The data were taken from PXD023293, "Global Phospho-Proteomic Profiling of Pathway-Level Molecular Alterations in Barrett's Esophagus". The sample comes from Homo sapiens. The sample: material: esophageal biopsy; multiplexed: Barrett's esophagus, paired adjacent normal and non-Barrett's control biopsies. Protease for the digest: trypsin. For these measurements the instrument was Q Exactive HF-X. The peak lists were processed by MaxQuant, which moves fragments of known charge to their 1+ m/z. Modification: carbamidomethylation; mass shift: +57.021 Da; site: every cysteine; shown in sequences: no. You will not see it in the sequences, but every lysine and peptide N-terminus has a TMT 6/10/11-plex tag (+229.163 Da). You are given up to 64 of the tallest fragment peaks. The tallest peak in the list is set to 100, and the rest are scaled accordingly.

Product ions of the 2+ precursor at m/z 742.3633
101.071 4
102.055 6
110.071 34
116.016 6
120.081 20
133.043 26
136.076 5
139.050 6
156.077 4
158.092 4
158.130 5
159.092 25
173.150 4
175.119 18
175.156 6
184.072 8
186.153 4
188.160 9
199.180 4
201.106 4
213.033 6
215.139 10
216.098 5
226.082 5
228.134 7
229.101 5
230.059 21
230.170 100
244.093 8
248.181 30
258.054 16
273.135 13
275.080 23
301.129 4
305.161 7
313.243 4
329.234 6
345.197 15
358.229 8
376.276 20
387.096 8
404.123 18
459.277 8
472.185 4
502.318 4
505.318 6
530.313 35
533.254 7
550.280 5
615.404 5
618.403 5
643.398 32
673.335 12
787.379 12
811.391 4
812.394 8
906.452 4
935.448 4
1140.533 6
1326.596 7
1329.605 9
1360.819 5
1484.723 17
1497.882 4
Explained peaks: 230.17 intact tag | 530.31 a3 | 120.08 imm. F | 175.12 y1 | 345.20 b1 | 787.38 b5 | 673.34 b4 | 305.16 y2-NH3 | 533.25 y4-NH3 | 550.28 y4 | 811.39 y6 | 158.09 y1-NH3
Shortlist:
1. DVNDNFPMFR (confidence 0.99)
PTMs: only the fixed ones
Theoretical neutral mass: 1482.7128 Da
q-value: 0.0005
Taxon: Homo sapiens
Residues the ladder does not order: V2-D4, P7-F9